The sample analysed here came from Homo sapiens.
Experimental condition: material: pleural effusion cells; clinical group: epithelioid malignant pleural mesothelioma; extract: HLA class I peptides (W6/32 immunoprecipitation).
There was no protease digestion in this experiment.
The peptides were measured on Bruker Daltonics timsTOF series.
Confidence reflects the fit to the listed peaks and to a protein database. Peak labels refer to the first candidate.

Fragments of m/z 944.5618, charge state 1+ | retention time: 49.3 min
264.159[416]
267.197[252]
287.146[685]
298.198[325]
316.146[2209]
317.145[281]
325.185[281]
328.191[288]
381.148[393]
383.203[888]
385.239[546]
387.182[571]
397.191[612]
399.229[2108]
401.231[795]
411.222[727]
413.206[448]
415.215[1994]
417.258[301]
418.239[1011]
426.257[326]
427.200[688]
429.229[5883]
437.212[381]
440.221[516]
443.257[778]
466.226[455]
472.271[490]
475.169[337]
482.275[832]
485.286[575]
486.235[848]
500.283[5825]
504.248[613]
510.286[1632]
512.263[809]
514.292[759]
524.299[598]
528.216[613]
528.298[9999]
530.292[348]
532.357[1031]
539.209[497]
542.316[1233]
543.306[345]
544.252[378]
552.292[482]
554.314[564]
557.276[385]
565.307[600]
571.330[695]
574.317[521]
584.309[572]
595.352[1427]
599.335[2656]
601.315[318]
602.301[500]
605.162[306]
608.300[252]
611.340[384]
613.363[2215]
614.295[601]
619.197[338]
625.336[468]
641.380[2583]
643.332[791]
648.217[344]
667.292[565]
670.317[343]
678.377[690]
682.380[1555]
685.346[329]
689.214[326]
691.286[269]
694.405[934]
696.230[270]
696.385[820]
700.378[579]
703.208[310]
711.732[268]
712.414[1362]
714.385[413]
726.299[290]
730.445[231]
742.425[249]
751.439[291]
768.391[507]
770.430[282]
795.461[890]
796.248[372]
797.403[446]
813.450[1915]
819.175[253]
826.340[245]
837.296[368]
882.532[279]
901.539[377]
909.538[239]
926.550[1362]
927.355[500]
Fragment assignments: 417.258 [y4] | 429.229 [b4] | 528.298 [b5 +V] | 641.380 [b6 +I] | 712.414 [b7 +A] | 813.450 [b8 +T] | 714.385 [y7-H2O] | 411.222 [b4-H2O] | 510.286 [b5-H2O] | 694.405 [b7-H2O] | 795.461 [b8-H2O] | 401.231 [a4] | 926.550 [prec-H2O] | 316.146 [internal VTD] | 385.239 [internal VIAT] | 415.215 [internal VTDV] | 317.145 [internal VTD iso1]
Possible identities:
1. IVTDVIATL	75%
2. VTDVIATLL	25%
Different peptides fit this precursor.